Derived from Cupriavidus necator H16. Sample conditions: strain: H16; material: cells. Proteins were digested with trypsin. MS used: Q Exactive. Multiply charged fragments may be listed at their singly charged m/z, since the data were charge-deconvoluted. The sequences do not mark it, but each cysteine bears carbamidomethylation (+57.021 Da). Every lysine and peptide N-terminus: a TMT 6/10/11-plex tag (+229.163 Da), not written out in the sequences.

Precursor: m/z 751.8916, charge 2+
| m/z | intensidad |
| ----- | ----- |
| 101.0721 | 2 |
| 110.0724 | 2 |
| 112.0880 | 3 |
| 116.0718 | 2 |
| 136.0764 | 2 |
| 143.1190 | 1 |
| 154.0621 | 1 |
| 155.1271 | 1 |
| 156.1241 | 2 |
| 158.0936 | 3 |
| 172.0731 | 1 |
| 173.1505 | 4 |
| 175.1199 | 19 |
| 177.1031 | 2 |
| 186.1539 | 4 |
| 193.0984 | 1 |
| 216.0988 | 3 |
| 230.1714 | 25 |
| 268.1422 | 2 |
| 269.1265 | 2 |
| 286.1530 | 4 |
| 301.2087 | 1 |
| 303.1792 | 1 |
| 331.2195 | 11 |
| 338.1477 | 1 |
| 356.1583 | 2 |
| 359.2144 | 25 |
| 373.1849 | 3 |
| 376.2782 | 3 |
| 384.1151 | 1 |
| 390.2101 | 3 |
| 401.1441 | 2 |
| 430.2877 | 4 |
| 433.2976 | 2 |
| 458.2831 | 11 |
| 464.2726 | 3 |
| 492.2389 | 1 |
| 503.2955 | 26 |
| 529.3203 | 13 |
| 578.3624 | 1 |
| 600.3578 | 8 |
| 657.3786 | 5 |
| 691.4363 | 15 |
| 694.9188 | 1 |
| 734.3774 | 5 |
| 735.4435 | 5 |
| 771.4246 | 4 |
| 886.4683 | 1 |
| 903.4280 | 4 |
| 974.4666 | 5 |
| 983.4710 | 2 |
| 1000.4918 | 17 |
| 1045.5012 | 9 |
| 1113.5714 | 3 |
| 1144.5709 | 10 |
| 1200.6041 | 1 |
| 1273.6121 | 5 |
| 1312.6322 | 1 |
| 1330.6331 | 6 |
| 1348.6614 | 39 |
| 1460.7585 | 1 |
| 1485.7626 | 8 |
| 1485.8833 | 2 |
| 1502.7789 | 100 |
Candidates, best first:
1. Q[Deamidated]VAAGNNDLSQR [99%]
PTMs: deamidation on Q1
Elemental formula: C58[13C]4H104N19[15N]O23
Calculated monoisotopic mass: 1501.7688 Da
Mass error: -0.1 ppm
Explained intensity: 71%
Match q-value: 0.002
Organism: Cupriavidus necator
Order taken from the database: N7-D8
Marked peaks: 1502.78 (p+), 503.30 (y4+), 230.17 (tag ion), 359.21 (b1+), 175.12 (y1+), 1000.49 (b8+), 529.32 (b3+), 458.28 (b2+), 331.22 (a1+), 1144.57 (y11+), 1045.50 (y10+), 600.36 (b4+), 974.47 (y9+), 657.38 (b5+), 903.43 (y8+), 286.15 (y2-NH3+), 771.42 (b6+), 430.29 (a2+), 390.21 (y3+), 216.10 (internal-SQ), 1113.57 (b9+), 112.09 (imm(R-NH3)), 373.18 (y3-NH3+), 158.09 (y1-NH3+), 101.07 (imm(Q)), 983.47 (b8-NH3+), 401.14 (internal-GNND), 172.07 (internal-GN), 303.18 (y2+), 1200.60 (b10+)